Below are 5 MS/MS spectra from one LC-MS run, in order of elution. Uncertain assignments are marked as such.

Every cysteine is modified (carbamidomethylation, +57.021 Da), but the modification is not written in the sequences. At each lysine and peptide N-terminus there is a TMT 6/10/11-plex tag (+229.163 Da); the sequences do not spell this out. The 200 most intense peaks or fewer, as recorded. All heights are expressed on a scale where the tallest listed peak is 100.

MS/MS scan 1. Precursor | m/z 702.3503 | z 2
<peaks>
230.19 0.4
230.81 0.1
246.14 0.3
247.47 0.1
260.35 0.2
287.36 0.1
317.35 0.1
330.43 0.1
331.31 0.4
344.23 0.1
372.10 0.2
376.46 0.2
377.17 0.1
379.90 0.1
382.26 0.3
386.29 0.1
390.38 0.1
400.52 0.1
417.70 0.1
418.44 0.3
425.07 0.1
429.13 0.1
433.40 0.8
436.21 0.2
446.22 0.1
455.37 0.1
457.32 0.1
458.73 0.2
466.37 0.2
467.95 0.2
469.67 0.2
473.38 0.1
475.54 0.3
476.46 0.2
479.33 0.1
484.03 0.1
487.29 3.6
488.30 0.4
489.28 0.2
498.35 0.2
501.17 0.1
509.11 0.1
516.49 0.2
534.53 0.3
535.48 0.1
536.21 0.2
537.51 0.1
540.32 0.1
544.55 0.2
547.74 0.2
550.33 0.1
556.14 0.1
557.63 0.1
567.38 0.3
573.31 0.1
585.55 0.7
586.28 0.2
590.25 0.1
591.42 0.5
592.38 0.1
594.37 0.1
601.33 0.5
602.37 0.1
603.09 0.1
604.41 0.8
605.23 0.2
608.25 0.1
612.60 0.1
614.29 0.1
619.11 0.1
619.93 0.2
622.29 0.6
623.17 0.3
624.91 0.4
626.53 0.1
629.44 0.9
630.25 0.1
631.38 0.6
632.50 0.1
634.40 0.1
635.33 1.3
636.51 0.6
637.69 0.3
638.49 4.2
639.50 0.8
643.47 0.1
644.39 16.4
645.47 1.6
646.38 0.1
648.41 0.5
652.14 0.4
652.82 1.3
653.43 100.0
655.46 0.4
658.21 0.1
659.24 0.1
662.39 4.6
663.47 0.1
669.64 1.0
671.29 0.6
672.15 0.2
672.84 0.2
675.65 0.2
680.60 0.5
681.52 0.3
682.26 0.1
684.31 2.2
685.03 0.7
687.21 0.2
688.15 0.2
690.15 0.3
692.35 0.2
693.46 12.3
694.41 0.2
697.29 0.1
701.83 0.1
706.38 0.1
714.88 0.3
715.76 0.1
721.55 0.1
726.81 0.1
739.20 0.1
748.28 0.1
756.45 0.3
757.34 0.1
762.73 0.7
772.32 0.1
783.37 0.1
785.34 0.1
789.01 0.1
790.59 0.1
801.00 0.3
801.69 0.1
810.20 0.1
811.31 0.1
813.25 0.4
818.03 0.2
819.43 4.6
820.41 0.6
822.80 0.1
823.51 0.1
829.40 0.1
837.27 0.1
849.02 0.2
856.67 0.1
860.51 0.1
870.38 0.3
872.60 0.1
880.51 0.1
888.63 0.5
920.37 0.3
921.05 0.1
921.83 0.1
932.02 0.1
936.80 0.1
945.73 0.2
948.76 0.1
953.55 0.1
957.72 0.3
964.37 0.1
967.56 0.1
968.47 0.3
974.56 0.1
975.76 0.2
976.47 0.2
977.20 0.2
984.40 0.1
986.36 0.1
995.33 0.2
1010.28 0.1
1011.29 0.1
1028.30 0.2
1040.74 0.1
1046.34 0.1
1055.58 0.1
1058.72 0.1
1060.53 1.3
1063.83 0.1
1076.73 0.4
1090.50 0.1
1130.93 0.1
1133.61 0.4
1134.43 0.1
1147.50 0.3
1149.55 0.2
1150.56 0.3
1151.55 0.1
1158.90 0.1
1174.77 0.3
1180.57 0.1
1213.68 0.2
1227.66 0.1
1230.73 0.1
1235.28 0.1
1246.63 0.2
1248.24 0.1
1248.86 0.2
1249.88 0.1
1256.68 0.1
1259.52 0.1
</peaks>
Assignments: 819.43 is y8 | 487.29 is b3-H3PO4 | 653.43 is prec-H3PO4++ | 693.46 is prec-H2O++ | 488.30 is b3-H3PO4 iso1 | 820.41 is y8 iso1
Suggested sequence: TSS[+79.9663]GGGGGTGK
Confidence in the match: 0.25
Close rivals: TS[+79.9663]SGGGGGTGK (0.20); T[+79.9663]SSGGGGGTGK (0.10); anything else (0.45)

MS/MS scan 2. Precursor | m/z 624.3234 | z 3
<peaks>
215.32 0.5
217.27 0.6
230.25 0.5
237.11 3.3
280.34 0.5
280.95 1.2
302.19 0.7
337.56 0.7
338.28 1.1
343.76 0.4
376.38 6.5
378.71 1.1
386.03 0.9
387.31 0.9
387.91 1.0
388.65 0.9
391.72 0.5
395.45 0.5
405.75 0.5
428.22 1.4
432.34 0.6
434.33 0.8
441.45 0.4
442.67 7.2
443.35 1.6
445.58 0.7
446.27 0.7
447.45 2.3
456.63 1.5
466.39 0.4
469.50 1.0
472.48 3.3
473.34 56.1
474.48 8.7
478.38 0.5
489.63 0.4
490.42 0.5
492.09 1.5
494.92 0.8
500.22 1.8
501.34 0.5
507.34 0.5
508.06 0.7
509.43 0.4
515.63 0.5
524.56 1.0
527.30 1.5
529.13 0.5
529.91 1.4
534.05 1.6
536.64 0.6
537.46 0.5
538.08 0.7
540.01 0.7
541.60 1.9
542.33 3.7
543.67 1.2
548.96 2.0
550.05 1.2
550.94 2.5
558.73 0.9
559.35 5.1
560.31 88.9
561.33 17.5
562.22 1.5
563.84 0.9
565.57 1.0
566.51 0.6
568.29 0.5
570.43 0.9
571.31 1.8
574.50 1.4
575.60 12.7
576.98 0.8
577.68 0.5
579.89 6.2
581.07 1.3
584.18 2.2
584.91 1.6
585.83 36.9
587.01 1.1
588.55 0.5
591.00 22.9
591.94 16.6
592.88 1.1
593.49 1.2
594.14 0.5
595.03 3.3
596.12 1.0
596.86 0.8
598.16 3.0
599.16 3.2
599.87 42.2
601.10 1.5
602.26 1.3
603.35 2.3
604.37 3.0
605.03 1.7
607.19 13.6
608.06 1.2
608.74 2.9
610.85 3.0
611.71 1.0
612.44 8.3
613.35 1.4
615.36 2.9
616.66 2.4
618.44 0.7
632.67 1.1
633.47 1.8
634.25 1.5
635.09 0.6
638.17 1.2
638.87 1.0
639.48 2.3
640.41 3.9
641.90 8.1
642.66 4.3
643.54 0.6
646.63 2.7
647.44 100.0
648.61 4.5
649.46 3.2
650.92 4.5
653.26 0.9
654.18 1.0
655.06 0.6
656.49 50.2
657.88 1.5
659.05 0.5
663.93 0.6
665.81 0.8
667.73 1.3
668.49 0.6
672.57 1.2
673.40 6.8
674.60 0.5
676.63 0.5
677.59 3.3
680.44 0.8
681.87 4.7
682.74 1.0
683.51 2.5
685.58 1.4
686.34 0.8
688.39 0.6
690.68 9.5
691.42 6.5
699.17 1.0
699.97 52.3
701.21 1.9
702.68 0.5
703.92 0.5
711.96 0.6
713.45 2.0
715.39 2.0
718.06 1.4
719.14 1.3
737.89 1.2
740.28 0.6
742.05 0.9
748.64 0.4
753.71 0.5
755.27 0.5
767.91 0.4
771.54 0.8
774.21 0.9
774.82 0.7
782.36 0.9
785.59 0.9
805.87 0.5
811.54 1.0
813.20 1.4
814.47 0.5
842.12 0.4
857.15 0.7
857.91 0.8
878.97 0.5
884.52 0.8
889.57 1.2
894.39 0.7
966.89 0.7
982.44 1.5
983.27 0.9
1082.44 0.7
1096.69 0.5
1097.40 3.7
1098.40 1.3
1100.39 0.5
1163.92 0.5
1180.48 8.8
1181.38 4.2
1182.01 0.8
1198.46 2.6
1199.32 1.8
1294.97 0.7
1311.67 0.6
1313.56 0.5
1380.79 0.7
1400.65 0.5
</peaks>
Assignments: 376.38 is y1 +K | 473.34 is y2 +P | 237.11 is y2++ | 560.31 is y3 +S | 673.40 is y4 +I | 1097.40 is b8 | 1198.46 is b9 +T | 599.87 is b9++ | 656.49 is b10++ +I | 699.97 is b11++ +S | 542.33 is y3-H2O | 442.67 is b7-H3PO4++ | 1180.48 is b9-H2O | 550.94 is b9-H3PO4++ | 591.00 is b9-H2O++ | 607.19 is b10-H3PO4++ | 647.44 is b10-H2O++ | 650.92 is b11-H3PO4++ | 690.68 is b11-H2O++ | 474.48 is y2 iso1 | 561.33 is y3 iso1 | 674.60 is y4 iso1 | 1098.40 is b8 iso1 | 1181.38 is b9-H2O iso1 | 1199.32 is b9 iso1
Suggested sequence: GSAQES[+79.9663]LDTISPK
Confidence in the match: 0.98
Modifications: phosphorylation on S6 | Organism: Mus musculus

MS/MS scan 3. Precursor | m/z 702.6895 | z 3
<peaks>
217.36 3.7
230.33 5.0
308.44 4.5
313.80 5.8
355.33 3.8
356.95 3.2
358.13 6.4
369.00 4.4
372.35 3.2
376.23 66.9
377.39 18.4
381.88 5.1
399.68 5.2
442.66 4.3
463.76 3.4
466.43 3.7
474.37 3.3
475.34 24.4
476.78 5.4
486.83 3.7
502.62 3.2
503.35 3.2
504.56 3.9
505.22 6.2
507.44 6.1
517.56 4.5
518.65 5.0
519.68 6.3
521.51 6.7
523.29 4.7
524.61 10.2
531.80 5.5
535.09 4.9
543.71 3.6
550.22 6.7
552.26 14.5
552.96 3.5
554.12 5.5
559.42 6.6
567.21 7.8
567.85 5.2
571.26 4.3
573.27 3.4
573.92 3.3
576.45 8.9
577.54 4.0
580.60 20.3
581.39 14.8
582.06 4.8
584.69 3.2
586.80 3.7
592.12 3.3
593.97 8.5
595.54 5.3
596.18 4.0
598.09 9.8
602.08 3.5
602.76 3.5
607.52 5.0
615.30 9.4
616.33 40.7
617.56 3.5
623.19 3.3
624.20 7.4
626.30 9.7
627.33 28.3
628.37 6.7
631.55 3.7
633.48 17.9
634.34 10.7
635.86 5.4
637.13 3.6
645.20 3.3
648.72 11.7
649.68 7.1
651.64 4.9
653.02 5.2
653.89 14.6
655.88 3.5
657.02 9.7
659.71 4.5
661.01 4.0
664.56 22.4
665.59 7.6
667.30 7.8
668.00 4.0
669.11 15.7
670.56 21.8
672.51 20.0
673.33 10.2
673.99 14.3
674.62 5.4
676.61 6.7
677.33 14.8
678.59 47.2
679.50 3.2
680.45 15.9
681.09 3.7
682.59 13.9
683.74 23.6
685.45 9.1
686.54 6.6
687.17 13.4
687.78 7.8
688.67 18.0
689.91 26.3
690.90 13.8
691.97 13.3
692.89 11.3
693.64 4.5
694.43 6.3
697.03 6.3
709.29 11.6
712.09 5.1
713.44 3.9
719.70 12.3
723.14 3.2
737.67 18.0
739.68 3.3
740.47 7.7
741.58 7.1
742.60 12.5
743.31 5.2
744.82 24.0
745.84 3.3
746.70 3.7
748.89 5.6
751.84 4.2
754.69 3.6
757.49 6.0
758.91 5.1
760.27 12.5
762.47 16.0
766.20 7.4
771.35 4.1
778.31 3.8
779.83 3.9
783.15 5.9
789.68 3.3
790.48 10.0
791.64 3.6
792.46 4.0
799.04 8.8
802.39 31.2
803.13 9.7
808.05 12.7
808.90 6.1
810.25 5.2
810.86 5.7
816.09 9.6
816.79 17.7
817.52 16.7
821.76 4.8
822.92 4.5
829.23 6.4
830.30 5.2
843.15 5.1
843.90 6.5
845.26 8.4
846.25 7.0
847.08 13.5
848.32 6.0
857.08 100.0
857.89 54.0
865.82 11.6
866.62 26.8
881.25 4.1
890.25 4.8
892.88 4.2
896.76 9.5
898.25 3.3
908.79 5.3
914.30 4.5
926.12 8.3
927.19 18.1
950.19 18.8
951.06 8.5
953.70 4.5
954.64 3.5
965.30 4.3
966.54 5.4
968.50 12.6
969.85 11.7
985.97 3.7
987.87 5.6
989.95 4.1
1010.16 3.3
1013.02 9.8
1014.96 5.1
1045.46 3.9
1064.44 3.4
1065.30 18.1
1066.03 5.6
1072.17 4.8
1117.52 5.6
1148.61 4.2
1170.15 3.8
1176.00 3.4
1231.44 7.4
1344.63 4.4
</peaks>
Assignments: 376.23 is y1 +K | 475.34 is y2 +V | 576.45 is y3 +T | 633.48 is y4 +G | 762.47 is y5 +E | 802.39 is y14++ | 503.35 is b2 +SW | 677.33 is b4 +SS | 1117.52 is b8 | 1231.44 is b10 +GG | 616.33 is b10++ | 1344.63 is b11 +L | 737.67 is b12++ +E | 865.82 is b15++ +GTV | 615.30 is y4-H2O | 688.67 is b12-H3PO4++ | 857.08 is b15-H2O++ | 816.79 is b14++ or b15-H3PO4++ | 377.39 is y1 iso1 | 577.54 is y3 iso1
Suggested sequence: SWSSS[+79.9663]TTAGGLEGTVK
Confidence in the match: 0.35
Close rivals: SWSSST[+79.9663]TAGGLEGTVK (0.15); SWSS[+79.9663]STTAGGLEGTVK (0.15); SWS[+79.9663]SSTTAGGLEGTVK (0.15); anything else (0.20)
Organism: Mus musculus

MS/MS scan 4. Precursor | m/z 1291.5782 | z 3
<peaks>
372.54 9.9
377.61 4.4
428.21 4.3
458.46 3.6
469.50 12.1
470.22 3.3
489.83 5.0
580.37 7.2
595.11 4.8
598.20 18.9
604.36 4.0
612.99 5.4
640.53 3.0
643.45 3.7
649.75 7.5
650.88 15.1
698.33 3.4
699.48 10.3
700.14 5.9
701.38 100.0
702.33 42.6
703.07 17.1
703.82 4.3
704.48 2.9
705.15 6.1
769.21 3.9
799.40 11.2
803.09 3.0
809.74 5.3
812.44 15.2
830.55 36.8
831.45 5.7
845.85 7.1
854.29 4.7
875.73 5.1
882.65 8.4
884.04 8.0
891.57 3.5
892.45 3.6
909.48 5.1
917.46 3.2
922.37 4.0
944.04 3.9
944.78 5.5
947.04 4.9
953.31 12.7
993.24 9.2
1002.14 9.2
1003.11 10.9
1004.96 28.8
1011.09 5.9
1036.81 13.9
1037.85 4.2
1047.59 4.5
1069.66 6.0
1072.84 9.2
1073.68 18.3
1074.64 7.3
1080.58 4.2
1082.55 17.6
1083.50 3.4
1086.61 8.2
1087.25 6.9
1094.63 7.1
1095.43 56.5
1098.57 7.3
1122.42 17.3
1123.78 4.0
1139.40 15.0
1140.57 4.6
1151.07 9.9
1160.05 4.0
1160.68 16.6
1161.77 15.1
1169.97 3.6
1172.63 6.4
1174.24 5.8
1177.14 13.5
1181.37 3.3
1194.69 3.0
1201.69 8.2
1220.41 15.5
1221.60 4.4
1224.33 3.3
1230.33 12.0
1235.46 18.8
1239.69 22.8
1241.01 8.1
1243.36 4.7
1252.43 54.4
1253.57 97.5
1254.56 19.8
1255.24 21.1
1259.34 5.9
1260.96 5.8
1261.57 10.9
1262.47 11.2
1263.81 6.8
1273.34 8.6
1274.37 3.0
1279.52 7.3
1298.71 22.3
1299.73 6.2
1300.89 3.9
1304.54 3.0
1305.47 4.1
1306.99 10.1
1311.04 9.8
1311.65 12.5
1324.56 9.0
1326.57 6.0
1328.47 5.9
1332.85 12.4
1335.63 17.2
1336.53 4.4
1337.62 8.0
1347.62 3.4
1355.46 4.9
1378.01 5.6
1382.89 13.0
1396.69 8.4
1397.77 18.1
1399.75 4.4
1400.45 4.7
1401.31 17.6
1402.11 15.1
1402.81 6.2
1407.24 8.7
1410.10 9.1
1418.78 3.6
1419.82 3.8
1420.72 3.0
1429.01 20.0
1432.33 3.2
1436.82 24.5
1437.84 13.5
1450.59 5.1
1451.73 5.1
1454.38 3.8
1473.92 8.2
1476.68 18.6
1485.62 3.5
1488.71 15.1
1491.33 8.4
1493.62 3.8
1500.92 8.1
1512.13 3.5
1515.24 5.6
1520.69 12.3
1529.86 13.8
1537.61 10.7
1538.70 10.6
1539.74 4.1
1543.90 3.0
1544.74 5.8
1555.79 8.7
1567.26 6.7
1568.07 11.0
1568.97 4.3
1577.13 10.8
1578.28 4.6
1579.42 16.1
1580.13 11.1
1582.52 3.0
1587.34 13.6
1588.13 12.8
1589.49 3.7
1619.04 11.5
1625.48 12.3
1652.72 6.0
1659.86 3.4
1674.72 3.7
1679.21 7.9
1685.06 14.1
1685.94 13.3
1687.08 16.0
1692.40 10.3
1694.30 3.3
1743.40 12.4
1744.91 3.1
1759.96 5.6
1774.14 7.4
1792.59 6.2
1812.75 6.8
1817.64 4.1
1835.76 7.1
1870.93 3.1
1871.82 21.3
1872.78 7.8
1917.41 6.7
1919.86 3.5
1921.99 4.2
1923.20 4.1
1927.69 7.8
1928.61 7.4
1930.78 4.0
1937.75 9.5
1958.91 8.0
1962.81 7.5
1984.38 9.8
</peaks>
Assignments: 604.36 is y3 +VEK | 701.38 is y4 +P | 830.55 is y5 +E | 1072.84 is y7 +EL | 1201.69 is y8 +E | 1298.71 is y9 +P | 1399.75 is y10 +T | 1002.14 is y15++ | 1095.43 is y17++ +GE | 1311.04 is y21++ | 953.31 is b7 | 1082.55 is b8 +E | 1139.40 is b9 +G | 1252.43 is b10 +I | 1555.79 is b13 +TTT | 1870.93 is b16 +EGE | 1401.31 is b24++ | 1685.06 is b29++ | 812.44 is y5-H2O | 1335.63 is b11-H2O | 1958.91 is b18-H3PO4 | 1537.61 is b27-H3PO4++ or b13-H2O | 702.33 is y4 iso1 | 831.45 is y5 iso1 | 1083.50 is b8 iso1 | 1140.57 is b9 iso1 | 1299.73 is y9 iso1
Suggested sequence: GSAES[+79.9663]PDEGITTTEGEGECEQTPEELEPVEK
Confidence in the match: 0.85
Close rivals: GS[+79.9663]AESPDEGITTTEGEGECEQTPEELEPVEK (0.15)
Modifications: phosphorylation on S5 | Organism: Mus musculus

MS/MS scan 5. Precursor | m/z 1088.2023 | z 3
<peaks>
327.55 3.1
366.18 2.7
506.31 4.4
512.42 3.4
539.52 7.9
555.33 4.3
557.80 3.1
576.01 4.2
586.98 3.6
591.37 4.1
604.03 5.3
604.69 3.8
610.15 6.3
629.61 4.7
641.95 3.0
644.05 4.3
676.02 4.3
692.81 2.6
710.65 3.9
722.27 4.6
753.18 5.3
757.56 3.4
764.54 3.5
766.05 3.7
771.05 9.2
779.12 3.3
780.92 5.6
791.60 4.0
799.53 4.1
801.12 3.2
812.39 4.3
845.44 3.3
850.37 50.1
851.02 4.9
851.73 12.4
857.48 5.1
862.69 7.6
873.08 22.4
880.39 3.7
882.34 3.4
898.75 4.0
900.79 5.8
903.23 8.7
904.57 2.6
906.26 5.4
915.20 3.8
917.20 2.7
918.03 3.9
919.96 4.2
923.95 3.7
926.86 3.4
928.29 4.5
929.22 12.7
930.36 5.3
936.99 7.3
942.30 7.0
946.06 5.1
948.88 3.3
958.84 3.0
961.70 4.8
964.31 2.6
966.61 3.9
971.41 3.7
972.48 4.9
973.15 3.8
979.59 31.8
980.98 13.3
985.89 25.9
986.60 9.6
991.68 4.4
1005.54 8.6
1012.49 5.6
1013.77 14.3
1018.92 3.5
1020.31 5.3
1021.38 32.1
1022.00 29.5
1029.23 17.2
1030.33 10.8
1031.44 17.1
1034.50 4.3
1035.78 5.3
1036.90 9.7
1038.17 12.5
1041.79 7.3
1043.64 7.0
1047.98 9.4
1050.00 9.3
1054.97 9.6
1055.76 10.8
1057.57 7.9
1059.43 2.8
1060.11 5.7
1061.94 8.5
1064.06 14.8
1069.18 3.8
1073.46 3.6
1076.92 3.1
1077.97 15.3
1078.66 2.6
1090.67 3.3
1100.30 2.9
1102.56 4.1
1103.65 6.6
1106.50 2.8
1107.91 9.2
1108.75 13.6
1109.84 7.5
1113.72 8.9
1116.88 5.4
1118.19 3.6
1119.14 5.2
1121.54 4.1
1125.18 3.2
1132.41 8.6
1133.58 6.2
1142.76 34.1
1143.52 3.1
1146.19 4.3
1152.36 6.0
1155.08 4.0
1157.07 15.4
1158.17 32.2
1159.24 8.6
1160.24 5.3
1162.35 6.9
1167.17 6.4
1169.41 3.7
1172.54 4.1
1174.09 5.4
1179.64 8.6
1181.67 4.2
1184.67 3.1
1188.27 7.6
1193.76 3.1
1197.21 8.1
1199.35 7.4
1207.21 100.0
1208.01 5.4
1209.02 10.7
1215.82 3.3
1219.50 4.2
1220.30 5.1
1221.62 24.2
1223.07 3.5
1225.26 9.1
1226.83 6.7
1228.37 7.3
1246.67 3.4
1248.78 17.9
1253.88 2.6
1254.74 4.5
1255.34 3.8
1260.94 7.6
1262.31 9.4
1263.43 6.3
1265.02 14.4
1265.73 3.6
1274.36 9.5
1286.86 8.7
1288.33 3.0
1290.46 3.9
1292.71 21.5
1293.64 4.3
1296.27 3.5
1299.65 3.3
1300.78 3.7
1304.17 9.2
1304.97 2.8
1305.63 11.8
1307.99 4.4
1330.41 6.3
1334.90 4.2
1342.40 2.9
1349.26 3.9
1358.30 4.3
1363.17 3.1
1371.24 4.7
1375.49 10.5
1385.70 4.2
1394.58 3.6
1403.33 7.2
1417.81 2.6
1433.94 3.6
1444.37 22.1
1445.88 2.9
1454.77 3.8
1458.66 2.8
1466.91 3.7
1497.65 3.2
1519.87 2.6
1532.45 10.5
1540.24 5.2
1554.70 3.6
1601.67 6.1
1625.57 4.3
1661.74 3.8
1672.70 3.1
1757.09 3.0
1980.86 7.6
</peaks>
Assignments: 539.52 is y2 +YK | 850.37 is y5 +PVD | 979.59 is y6 +E | 1108.75 is y7 +E | 1221.62 is y8 +L | 1292.71 is y9 +A | 873.08 is b13++ | 985.89 is b15++ +LL | 1021.38 is b16++ +A | 1077.97 is b17++ +L | 1142.76 is b18++ +E | 1207.21 is b19++ +E | 1444.37 is b23++ | 972.48 is b16-H3PO4++ | 1029.23 is b17-H3PO4++ | 1158.17 is b19-H3PO4++ | 1055.76 is prec-H3PO4+++ | 1109.84 is y7 iso1 | 1293.64 is y9 iso1
Suggested sequence: EHS[+79.9663]NEHVTESVADLLALEEPVDYK
Confidence in the match: 0.80
Close rivals: EHSNEHVT[+79.9663]ESVADLLALEEPVDYK (0.15)
Organism: Mus musculus

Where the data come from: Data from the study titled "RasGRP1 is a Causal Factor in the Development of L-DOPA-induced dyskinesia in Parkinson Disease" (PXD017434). Sample: Mus musculus. Striatum lysed in RIPA, acetone precipitated, reduced/alkylated, trypsin digested, TMT labelled and pooled; phosphopeptides enriched with Fe-NTA; nanoLC on PepMap C18 (240 min gradient), Orbitrap Fusion SPS-MS3. Recorded for this sample: material: striatum; treatment: L-DOPA; extract: phosphopeptide enrichment (Fe-NTA). The protease here was trypsin. MS2 spectra: CID, acquired on Orbitrap Fusion. Fragment masses are of low resolution, good to about 0.5 m/z.